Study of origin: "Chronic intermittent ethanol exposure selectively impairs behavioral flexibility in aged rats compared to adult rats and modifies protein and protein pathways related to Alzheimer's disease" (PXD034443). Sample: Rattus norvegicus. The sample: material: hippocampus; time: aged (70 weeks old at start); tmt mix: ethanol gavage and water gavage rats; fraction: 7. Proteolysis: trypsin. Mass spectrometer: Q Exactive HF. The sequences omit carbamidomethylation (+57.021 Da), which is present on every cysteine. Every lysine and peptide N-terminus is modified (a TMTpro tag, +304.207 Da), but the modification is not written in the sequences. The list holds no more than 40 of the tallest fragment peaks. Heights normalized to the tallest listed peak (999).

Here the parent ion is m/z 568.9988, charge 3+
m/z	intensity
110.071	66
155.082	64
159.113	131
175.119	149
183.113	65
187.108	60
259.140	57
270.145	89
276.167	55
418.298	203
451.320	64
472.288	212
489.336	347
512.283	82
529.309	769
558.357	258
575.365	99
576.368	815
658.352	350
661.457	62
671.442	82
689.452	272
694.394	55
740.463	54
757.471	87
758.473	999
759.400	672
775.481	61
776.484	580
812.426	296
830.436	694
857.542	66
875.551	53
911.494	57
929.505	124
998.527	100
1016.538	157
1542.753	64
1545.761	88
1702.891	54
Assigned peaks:
- GP internal, 155.082
- SV-CO internal, 159.113
- y1, 175.119
- SV internal, 187.108
- y2-NH3, 259.140
- y2, 276.167
- b1, 418.298
- y4, 472.288
- b2, 489.336
- y5-NH3, 512.283
- y5, 529.309
- b3-H2O, 558.357
- b3, 576.368
- y6, 658.352
- a4, 661.457
- b4-H2O, 671.442
- b4, 689.452
- b5-H2O, 758.473
- y7, 759.400
- b5, 776.484
- y8-H2O, 812.426
- y8, 830.436
- b6-H2O, 857.542
- b6, 875.551
- y9-H2O, 911.494
- y9, 929.505
- y10-H2O, 998.527
- y10, 1016.538
Peptide matches:
1. LASISVATEGPVTR | confident
Molecular formula: C68[13C]7H130N18[15N]2O24
Calculated monoisotopic mass: 1703.9742 Da
Error: +0.2 ppm
Share of listed intensity explained: 90%
Bond coverage: 12 of 13
Species: Rattus norvegicus
Residues the ladder does not order: P11-V12